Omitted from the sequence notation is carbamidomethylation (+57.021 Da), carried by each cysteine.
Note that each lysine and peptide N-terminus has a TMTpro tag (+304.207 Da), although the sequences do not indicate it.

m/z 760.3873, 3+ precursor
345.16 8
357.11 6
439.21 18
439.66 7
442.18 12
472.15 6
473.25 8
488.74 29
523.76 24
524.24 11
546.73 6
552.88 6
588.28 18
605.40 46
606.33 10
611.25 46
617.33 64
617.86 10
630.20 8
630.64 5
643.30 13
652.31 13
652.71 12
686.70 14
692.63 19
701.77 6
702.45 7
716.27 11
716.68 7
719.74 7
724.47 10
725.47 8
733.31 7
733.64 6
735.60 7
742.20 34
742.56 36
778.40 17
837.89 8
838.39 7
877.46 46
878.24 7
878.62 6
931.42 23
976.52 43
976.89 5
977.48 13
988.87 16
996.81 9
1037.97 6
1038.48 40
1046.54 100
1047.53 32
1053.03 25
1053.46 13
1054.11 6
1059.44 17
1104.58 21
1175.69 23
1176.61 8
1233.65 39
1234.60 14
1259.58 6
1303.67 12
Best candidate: AGDTEVVQEPTDQPYGIR
Certainty: 0.90
Modified residues: only the fixed ones; Molecular formula: C92[13C]7H156N24[15N]2O35; Monoisotopic mass: 2278.1402 Da; Error: -0.1 ppm; Explained intensity: 63%; Bond coverage: 10 of 17; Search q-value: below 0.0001; Species: Streptomyces formicae; Precursor neutral mass: 2278.140 Da
Peak identities:
m/z 1046.54: y9
m/z 617.33: b9++
m/z 605.40: y5
m/z 877.46: b6
m/z 976.52: b7
m/z 1233.65: b9
m/z 742.56: y13-H2O++
m/z 1047.53: y9 13C
m/z 488.74: b7++
m/z 1053.03: b17++
m/z 523.76: y9++
m/z 931.42: y8-H2O
m/z 1175.69: y10
m/z 1104.58: b8
m/z 588.28: y10++ or y5-NH3
m/z 439.21: b6++
m/z 778.40: b5
m/z 1234.60: b9 13C
m/z 643.30: y11-H2O++
m/z 652.31: y11++
m/z 1303.67: y11
m/z 606.33: y5 13C
m/z 996.81: b16++
m/z 1176.61: y10 13C
m/z 837.89: b13++
m/z 345.16: y3
m/z 733.31: y6
m/z 701.77: y12++

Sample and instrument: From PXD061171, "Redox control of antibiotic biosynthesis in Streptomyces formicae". In terms of species, the sample is from Streptomyces formicae. Sample details: material: whole-cell biomass; medium: SFM agar; time: 5 days growth. Digestion of the proteins employed trypsin. Instrument and fragmentation method: Orbitrap Eclipse, CID. Fragment masses are of low resolution, good to about 0.5 m/z.